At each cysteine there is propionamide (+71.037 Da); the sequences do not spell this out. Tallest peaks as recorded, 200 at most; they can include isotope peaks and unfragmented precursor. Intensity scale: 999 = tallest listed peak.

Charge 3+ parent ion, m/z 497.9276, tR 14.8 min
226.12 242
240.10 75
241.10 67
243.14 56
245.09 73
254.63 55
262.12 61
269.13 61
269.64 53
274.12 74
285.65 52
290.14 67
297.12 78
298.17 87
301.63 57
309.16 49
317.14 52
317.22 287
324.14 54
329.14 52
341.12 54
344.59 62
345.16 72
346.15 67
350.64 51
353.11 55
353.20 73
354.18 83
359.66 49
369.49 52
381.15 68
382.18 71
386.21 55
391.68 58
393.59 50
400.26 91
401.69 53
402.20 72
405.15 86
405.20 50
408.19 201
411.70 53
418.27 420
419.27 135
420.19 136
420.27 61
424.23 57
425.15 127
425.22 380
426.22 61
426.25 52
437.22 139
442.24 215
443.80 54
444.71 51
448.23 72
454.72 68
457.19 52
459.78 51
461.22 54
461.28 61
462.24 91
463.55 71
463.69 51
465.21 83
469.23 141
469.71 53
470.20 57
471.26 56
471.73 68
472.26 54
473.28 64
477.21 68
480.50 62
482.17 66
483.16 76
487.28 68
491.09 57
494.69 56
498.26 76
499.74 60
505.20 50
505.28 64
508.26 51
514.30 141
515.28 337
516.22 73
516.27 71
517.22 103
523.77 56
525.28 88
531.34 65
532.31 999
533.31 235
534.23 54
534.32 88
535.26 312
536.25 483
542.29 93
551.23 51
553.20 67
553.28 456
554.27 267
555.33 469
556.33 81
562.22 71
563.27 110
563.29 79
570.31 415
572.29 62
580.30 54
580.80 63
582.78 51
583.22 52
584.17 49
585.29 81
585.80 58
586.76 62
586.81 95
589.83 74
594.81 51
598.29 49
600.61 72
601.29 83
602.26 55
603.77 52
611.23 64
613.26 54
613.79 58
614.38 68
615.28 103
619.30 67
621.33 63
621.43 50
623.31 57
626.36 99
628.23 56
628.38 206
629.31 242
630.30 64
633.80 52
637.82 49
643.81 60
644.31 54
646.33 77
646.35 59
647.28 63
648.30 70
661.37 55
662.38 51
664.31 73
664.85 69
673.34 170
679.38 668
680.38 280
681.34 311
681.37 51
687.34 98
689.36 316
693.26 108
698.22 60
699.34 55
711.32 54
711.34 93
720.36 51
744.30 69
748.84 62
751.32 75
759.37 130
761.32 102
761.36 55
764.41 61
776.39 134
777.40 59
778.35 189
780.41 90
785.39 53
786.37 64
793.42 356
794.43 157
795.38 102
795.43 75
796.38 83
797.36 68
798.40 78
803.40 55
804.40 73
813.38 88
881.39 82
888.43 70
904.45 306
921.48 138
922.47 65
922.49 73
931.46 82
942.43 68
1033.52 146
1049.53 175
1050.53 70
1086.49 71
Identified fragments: 243.14 int NK | 297.12 b3-H2O | 317.22 y3 | 386.21 int NTGI | 400.26 y4-H2O | 418.27 y4 | 419.27 y4 iso1 | 420.27 y4 iso2 | 425.22 b4-H2O | 426.22 b4-H2O iso1 | 442.24 int ANKQ | 471.73 b8-H2O 2+ | 477.21 int NFNT | 514.30 y5-H2O | 515.28 y5-NH3 | 516.27 y9-H2O 2+ | 525.28 y9 2+ | 532.31 y5 | 533.31 y5 iso1 | 534.32 y5 iso2 | 553.28 b5-H2O | 554.27 b5-NH3 | 580.80 y10-NH3 2+ | 637.82 y11-NH3 2+ | 646.33 y11 2+ | 661.37 y6-H2O | 673.34 y12-NH3 2+ | 679.38 y6 | 680.38 y6 iso1 | 681.34 b6-H2O | 699.34 b6 | 776.39 y7-NH3 | 777.40 y7-NH3 iso1 | 785.39 a7 | 793.42 y7 | 794.43 y7 iso1 | 795.38 b7-H2O | 795.43 y7 iso2 | 796.38 b7-H2O iso1 | 813.38 b7 | 904.45 y8-NH3 | 921.48 y8 | 942.43 b8-H2O | 1049.53 y9 | 1050.53 y9 iso1
Proposed sequence: EANKQQNFNTGIK
Estimated probability: 0.99
Modified residues: none
Calculated monoisotopic mass: 1490.7478 Da
Explained intensity: 39%
Bonds covered: 8 of 12
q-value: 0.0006
Source protein: Spectrin alpha chain, non-erythrocytic 1 (SPTAN1, Q13813)
Residues: 1656-1668
Species: Homo sapiens
Neutral mass: 1490.761 Da
Stretches of unproven order: E1-A2, N3-K4, G11-K13

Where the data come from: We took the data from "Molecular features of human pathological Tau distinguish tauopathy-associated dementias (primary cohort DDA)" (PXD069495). The sample under study is from Homo sapiens. Conditions of this sample: material: cerebral cortex; clinical group: Alzheimer disease; extract: sarkosyl-insoluble fraction. Digestion enzyme: trypsin. The spectra were recorded on timsTOF Pro.